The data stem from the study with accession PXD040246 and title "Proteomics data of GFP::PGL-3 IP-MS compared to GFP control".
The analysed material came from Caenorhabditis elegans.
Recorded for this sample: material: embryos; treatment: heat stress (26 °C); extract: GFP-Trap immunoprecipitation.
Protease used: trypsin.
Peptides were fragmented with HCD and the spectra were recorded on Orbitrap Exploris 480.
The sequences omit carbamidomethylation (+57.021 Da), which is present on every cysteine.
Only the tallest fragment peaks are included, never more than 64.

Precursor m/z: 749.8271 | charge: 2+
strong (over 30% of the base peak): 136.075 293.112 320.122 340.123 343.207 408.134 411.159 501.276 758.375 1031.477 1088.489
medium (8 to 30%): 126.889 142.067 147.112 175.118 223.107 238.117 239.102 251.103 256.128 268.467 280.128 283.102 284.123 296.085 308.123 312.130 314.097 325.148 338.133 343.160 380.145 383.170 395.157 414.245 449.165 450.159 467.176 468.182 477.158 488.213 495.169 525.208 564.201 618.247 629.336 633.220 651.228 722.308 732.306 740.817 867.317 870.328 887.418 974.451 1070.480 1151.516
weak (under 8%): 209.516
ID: (-17.03)-QGGGGAGGSEEQSAPAR (0.99)
Mods: cyclisation to pyroglutamate on the N-terminus
Mass error: -3.2 ppm
Explained intensity: 49%
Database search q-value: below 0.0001
Protein: Eukaryotic translation initiation factor 3 subunit A (egl-45, P34339)
Observed mass: 1497.640 Da
Order not fixed by the main ion series: Q1-G4, P15-A16
Labelled peaks: 175.118 -> y1+, 343.207 -> y3+, 414.245 -> y4+, 501.276 -> y5+, 629.336 -> y6+, 758.375 -> y7+, 887.418 -> y8+, 974.451 -> y9+, 1031.477 -> y10+, 1088.489 -> y11+, 283.102 -> b4+, 340.123 -> b5+, 411.159 -> b6+, 468.182 -> b7+, 525.208 -> b8+, 870.328 -> b11+, 1070.480 -> y11-H2O+, 312.130 -> a5+, 740.817 -> prec-H2O++, 238.117 -> int SAP-H2O, 256.128 -> int SAP